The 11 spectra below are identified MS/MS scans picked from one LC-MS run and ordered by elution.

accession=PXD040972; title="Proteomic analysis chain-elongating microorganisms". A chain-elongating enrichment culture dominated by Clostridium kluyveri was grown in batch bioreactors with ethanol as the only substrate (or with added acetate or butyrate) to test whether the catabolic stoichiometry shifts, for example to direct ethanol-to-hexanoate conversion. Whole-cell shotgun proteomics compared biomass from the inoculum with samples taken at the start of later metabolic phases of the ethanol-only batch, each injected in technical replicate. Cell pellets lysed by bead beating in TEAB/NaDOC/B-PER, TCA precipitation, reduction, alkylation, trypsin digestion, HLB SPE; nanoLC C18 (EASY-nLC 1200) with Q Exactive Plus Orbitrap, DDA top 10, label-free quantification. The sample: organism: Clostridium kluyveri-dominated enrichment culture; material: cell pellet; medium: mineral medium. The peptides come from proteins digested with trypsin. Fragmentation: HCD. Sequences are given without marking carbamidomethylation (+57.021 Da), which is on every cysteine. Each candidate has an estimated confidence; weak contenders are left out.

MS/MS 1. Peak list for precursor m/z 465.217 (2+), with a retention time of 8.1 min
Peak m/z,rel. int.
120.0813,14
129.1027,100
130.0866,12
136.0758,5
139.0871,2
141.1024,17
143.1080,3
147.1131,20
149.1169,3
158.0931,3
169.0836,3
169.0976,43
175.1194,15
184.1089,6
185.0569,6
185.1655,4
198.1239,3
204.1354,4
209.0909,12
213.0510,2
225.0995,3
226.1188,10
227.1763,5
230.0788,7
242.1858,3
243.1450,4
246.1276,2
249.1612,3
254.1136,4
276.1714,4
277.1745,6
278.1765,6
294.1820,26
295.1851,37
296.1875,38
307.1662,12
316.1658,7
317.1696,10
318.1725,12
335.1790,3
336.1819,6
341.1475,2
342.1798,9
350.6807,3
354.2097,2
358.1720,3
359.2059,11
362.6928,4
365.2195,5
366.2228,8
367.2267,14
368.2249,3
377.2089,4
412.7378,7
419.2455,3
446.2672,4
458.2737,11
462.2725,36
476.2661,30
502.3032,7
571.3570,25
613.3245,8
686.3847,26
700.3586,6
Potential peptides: {"DNSHGMIR": "90%"}
Bonds covered: 5 of 7
Interpreted peaks: y1 +R = 175.12, y3 +MI = 419.25, y4 +G = 476.27, y5 +H = 613.32, y5²⁺ = 307.17, y6 +S = 700.36, y6²⁺ = 350.68, b2 +DN = 230.08, y1-NH3 = 158.09, b2-NH3 = 213.05

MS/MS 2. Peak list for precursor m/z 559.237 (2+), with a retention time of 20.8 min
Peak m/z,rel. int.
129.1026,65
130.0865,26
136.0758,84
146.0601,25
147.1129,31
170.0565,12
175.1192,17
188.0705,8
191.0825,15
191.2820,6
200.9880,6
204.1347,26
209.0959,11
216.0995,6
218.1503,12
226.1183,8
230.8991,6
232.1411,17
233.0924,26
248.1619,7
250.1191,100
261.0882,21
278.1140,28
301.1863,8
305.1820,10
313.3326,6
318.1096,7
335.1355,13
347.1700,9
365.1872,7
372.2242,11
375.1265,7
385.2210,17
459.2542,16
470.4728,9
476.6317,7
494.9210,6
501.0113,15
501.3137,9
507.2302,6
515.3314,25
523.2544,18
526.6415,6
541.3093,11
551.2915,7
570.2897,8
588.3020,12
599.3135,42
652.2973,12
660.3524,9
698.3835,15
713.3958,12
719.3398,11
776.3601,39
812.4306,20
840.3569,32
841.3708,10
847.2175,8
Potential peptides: {"NYGMESAM[+15.9949]AK": "99%"}
Bonds covered: 7 of 9
Interpreted peaks: y1 +K = 147.11, y2 +A = 218.15, y3 +M[+15.9949] = 365.19, y5 +SA = 523.25, y6 +E = 652.30, y8 +GM = 840.36, b2 +NY = 278.11, b3 +G = 335.14, y1-H2O = 129.10, y1-NH3 = 130.09, y3-CH4SO = 301.19, y4-CH4SO = 372.22, y5-CH4SO = 459.25, y6-CH4SO = 588.30, y7-CH4SO = 719.34, y8-CH4SO = 776.36, b2-NH3 = 261.09, b3-NH3 = 318.11, a2 = 250.12, immonium Y = 136.08

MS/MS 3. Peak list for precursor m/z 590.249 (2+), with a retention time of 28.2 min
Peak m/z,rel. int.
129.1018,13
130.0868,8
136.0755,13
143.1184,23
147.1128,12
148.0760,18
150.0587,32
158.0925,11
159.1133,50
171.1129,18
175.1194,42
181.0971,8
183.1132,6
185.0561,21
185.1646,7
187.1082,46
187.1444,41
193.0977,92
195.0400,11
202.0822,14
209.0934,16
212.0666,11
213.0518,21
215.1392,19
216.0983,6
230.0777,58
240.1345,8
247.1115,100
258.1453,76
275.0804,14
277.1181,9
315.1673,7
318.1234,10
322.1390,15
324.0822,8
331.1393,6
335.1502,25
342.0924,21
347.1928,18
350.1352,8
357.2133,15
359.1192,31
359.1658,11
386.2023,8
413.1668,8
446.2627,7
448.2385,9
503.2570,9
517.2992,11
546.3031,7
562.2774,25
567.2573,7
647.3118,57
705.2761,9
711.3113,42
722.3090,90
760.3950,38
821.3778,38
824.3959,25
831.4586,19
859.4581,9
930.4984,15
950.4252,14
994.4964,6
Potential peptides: {"DNEVCNICR": "99%"}
Bonds covered: 7 of 8
Interpreted peaks: y1 +R = 175.12, y2 +C = 335.15, y3 +I = 448.24, y4 +N = 562.28, y5 +C = 722.31, y6 +V = 821.38, y7 +E = 950.43, b2 +DN = 230.08, b3 +E = 359.12, y1-NH3 = 158.09, y2-NH3 = 318.12, y5-NH3 = 705.28, b2-H2O = 212.07, b2-NH3 = 213.05, b3-NH3 = 342.09, a2 = 202.08

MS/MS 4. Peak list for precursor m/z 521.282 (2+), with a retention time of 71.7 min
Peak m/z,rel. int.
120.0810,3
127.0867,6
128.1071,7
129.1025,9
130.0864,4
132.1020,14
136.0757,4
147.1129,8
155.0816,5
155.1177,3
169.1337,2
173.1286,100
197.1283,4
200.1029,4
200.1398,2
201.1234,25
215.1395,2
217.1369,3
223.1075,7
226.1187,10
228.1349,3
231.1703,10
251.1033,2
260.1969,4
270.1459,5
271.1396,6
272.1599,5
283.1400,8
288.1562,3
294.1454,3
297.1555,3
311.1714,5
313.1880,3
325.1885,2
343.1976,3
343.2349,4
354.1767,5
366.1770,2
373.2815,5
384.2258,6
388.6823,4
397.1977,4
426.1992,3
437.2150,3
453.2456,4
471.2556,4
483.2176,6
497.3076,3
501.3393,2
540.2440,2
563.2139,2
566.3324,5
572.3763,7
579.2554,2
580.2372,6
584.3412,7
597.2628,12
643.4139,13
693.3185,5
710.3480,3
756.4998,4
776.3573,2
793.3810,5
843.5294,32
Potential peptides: {"GPQAENITVL": "99%"}
Bonds covered: 8 of 9
Interpreted peaks: y1 +L = 132.10, y2 +V = 231.17, b2 +GP = 155.08, b3 +Q = 283.14, b4 +A = 354.18, b5 +E = 483.22, b6 +N = 597.26, b7 +I = 710.35, b6-H2O = 579.26, b6-NH3 = 580.24, b7-NH3 = 693.32, b8-H2O = 793.38, a2 = 127.09

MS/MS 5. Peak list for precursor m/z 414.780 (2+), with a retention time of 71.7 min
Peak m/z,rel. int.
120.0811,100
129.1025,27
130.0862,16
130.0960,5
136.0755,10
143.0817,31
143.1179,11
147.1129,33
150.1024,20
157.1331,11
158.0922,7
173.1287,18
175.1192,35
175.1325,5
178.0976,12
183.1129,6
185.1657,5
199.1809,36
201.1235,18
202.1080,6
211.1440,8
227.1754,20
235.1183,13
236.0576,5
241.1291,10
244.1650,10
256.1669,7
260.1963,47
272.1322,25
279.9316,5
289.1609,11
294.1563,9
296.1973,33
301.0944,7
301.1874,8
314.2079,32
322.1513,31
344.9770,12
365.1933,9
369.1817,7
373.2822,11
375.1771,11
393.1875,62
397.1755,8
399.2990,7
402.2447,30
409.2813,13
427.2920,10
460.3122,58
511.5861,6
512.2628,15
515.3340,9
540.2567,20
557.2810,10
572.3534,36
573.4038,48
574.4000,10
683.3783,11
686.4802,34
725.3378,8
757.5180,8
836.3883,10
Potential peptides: {"AALISILK": "99%"}
Bonds covered: 7 of 7
Interpreted peaks: y1 +K = 147.11, y2 +L = 260.20, y3 +I = 373.28, y4 +S = 460.31, y5 +I = 573.40, y6 +L = 686.48, y7 +A = 757.52, b2 +AA = 143.08, b3 +L = 256.17, y1-H2O = 129.10, y1-NH3 = 130.09, int(LIS-H2O) = 296.20, int(LIS) = 314.21, int(LISI) = 427.29

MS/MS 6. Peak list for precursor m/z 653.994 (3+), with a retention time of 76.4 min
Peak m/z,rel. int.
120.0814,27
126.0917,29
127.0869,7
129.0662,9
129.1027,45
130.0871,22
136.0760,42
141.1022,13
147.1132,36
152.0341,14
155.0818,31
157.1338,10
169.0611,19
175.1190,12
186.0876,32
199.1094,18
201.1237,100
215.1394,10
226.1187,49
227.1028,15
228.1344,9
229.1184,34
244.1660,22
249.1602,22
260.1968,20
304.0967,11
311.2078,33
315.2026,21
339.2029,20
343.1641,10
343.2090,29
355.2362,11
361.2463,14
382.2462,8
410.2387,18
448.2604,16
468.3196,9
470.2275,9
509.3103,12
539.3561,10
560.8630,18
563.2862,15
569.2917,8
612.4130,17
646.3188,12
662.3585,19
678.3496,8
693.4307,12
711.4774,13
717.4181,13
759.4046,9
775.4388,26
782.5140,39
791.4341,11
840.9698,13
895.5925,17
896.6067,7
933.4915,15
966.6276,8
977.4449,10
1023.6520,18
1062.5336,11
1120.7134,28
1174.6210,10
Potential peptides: {"DLTPEKDVESEENLTLK": "90%"}
Bonds covered: 7 of 16
Interpreted peaks: y1 +K = 147.11, y2 +L = 260.20, y3 +T = 361.25, y6 +ENL = 717.42, y8 +SE = 933.49, y9 +E = 1062.53, b2 +DL = 229.12, y1-H2O = 129.10, y1-NH3 = 130.09, a2 = 201.12, int(PEKD) = 470.23, int(PEKDV) = 569.29

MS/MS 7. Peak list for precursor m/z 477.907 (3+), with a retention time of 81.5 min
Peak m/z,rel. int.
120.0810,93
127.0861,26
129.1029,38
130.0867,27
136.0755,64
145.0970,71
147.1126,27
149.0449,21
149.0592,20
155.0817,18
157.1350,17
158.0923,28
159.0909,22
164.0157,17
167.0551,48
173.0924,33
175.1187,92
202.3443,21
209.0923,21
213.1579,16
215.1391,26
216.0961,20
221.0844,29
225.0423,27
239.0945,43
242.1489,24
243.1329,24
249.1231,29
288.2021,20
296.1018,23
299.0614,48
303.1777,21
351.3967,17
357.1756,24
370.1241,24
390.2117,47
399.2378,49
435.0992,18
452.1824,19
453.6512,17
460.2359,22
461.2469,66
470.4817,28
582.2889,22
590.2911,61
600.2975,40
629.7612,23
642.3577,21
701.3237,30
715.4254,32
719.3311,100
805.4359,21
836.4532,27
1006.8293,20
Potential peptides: {"TALENAIEEASQR": "99%"}
Bonds covered: 8 of 12
Interpreted peaks: y1 +R = 175.12, y2 +Q = 303.18, y3 +S = 390.21, y4 +A = 461.25, y5 +E = 590.29, y6 +E = 719.33, b2 +TA = 173.09, b6 = 600.30, y1-NH3 = 158.09, y6-H2O = 701.32, b2-H2O = 155.08, b6-H2O = 582.29, a2 = 145.10, int(LEN) = 357.18

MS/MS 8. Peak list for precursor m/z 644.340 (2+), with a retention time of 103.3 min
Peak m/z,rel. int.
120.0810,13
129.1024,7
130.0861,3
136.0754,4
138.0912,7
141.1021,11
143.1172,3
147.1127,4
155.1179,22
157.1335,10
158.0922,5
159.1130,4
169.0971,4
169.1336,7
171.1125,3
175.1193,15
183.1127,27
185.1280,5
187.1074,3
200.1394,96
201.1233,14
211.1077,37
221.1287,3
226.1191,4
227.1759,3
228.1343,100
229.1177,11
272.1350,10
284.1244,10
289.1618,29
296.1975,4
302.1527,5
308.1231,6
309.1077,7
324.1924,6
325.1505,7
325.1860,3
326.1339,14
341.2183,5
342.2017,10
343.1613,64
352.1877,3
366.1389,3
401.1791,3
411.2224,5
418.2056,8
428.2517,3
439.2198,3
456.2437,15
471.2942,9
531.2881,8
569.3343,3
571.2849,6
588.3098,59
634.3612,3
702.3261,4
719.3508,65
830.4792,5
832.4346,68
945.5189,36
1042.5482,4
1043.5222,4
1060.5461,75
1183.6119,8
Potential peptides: {"NLDILMGLENR": "99%"}
Bonds covered: 9 of 10
Interpreted peaks: y1 +R = 175.12, y2 +N = 289.16, y3 +E = 418.21, y4 +L = 531.29, y5 +G = 588.31, y6 +M = 719.35, y7 +L = 832.43, y8 +I = 945.52, y9 +D = 1060.55, b2 +NL = 228.13, b3 +D = 343.16, b4 +I = 456.24, b5 +L = 569.33, y1-NH3 = 158.09, y2-NH3 = 272.14, y3-NH3 = 401.18, y5-NH3 = 571.28, y6-NH3 = 702.33, y9-NH3 = 1043.52, b2-NH3 = 211.11, b3-H2O = 325.15, b3-NH3 = 326.13, b4-NH3 = 439.22, a2 = 200.14, a4 = 428.25, int(GL-CO) = 143.12, int(GL) = 171.11, int(LD-CO) = 201.12, int(IL) = 227.18, int(LD) = 229.12, int(LMG) = 302.15, int(LDI) = 342.20

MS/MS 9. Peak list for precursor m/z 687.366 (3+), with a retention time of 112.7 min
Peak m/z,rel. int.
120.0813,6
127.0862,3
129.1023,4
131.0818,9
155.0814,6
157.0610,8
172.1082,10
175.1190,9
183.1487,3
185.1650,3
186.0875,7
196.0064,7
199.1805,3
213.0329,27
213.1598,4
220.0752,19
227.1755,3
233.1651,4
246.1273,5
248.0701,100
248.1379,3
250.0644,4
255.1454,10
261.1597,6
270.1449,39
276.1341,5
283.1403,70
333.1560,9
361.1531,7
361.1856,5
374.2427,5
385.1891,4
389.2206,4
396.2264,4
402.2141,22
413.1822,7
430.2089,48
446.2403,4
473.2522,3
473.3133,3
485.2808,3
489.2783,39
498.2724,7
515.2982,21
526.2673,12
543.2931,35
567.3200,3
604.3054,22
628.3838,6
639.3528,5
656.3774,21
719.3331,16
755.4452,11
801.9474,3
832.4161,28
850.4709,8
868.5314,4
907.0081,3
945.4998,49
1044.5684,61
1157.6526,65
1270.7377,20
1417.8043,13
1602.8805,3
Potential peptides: {"SCLPGQFIIVIIDDKGER": "99%"}
Bonds covered: 14 of 17
Interpreted peaks: y1 +R = 175.12, y3 +GE = 361.19, y4 +K = 489.28, y5 +D = 604.31, y6 +D = 719.33, y7 +I = 832.42, y8 +I = 945.50, y8²⁺ = 473.25, y9 +V = 1044.57, y10 +I = 1157.65, y11 +I = 1270.74, y12 +F = 1417.80, y14 +GQ = 1602.88, y14²⁺ = 801.95, y15³⁺ +P = 567.32, y16²⁺ +L = 907.01, b2 +SC = 248.07, b3 +L = 361.15, a2 = 220.08, a3 = 333.16, int(PG-CO) = 127.09, int(PG) = 155.08, int(IV-CO) = 185.17, int(GQ) = 186.09, int(II-CO) = 199.18, int(IV) = 213.16, int(II) = 227.18, int(FI-CO) = 233.17, int(QF-CO) = 248.14, int(FI) = 261.16, int(QF) = 276.13, int(PGQ) = 283.14, int(FII) = 374.24, int(QFI) = 389.22, int(LPGQ) = 396.23, int(PGQF) = 430.21, int(GQFI) = 446.24, int(FIIV) = 473.31, int(PGQFI) = 543.29, int(PGQFII) = 656.38, immonium F = 120.08

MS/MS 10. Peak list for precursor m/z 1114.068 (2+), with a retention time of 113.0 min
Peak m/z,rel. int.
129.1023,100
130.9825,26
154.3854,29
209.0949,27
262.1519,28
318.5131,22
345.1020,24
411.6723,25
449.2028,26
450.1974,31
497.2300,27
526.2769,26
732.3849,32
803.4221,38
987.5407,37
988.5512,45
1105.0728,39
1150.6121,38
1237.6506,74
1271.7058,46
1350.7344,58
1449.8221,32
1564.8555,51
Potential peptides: {"EYGGAGKDVLSYAIAVEELSR": "90%"}
Bonds covered: 8 of 20
Interpreted peaks: y2 +SR = 262.15, y6 = 732.38, y7 +A = 803.42, y9 +AI = 987.54, y10 +Y = 1150.61, y11 +S = 1237.65, y12 +L = 1350.73, y13 +V = 1449.82, precursor-H2O²⁺ = 1105.07, y9 13C = 988.55

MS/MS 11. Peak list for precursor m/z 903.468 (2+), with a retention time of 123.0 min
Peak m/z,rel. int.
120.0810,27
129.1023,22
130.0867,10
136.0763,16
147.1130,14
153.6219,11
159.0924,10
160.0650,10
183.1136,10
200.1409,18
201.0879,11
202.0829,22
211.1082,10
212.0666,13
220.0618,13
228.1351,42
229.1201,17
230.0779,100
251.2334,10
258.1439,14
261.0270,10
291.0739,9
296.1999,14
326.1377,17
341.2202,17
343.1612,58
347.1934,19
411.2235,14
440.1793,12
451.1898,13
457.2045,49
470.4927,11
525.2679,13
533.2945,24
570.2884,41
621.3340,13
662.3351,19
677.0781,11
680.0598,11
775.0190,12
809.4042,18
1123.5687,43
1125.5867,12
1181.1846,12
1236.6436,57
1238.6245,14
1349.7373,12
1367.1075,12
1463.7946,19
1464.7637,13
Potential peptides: {"NDINIISNLFESVAEK": "99%"}
Bonds covered: 10 of 15
Interpreted peaks: y1 +K = 147.11, y3 +AE = 347.19, y5 +SV = 533.29, y6 +E = 662.34, y7 +F = 809.40, y10 +SNL = 1123.57, y11 +I = 1236.64, y12 +I = 1349.74, b2 +ND = 230.08, b3 +I = 343.16, b4 +N = 457.20, b5 +I = 570.29, y1-H2O = 129.10, y1-NH3 = 130.09, y2-H2O = 258.14, b2-H2O = 212.07, b3-NH3 = 326.14, b4-NH3 = 440.18, a2 = 202.08, int(IN-CO) = 200.14, int(AE) = 201.09, int(IN) = 228.14, int(DI) = 229.12, int(INI) = 341.22, immonium F = 120.08